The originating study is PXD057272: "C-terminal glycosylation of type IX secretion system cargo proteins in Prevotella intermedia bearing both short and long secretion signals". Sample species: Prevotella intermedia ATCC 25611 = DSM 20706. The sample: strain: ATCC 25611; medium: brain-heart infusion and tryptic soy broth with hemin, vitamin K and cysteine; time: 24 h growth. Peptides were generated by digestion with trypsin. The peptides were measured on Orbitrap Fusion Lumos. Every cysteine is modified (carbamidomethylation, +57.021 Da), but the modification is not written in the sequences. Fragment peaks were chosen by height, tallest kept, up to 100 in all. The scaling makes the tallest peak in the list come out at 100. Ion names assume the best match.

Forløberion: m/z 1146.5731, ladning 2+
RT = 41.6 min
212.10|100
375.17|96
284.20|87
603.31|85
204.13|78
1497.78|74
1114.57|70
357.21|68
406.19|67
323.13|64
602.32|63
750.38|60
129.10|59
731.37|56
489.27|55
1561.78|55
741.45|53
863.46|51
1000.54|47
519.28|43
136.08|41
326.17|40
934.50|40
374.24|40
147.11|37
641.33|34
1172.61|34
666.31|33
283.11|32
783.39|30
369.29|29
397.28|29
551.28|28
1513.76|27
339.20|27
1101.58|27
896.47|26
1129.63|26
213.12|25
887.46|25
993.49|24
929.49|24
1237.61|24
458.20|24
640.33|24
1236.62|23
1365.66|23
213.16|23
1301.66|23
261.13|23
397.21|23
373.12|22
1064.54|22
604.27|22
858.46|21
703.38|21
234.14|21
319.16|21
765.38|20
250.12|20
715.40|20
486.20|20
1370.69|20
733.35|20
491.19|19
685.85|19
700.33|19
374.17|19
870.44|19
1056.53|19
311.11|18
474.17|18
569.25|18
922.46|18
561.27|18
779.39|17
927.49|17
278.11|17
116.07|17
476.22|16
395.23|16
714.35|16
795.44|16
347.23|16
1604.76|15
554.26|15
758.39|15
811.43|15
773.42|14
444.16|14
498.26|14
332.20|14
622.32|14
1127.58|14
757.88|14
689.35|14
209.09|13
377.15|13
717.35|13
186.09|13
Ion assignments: y(1)-H2O (129.10); immonium Y (136.08); y(1) (147.11); y(2) (204.13); y(3) (319.16); internal VEP (326.17); b(3)-H2O (339.20); b(3) (357.21); internal PNY (375.17); internal PVEA (397.21); y(4) (406.19); internal PVEAT (498.26); y(5) (519.28); b(5)-NH3 (551.28); y(6)-CH4SO (602.32); b(12)-H2O^2 (641.33); y(6) (666.31); b(13)^2 (685.85); internal PNYPVE (700.33); a(6) (703.38); b(6)-NH3 (714.35); y(7)-CH4SO (715.40); b(6) (731.37); y(7) (779.39); y(8)-CH4SO (858.46); y(8) (922.46); b(8) (927.49); y(9)-CH4SO (929.49); y(9) (993.49); b(9) (1056.53); y(10) (1064.54); y(11)-CH4SO (1101.58); parent-CH4SO^2 (1114.57); b(10) (1127.58); y(12)-CH4SO (1172.61); y(12) (1236.62); y(13)-CH4SO (1301.66); y(13) (1365.66); b(13) (1370.69); y(15)-CH4SO (1497.78); b(14) (1513.76); y(15) (1561.78)
Ranked matches:
1. KVEPNYPVEATAAE(me)IM(ox)LSDGK (prob. 90%)
PTMs: methylation on E14 and oxidation on M16
Calculated monoisotopic mass: 2291.1355 Da
Error: -1.7 ppm
Matched intensity: 48%
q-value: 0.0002
Observed mass: 2291.132 Da
Order not shown by the fragments: K1-E3, P4-Y6, P7-V8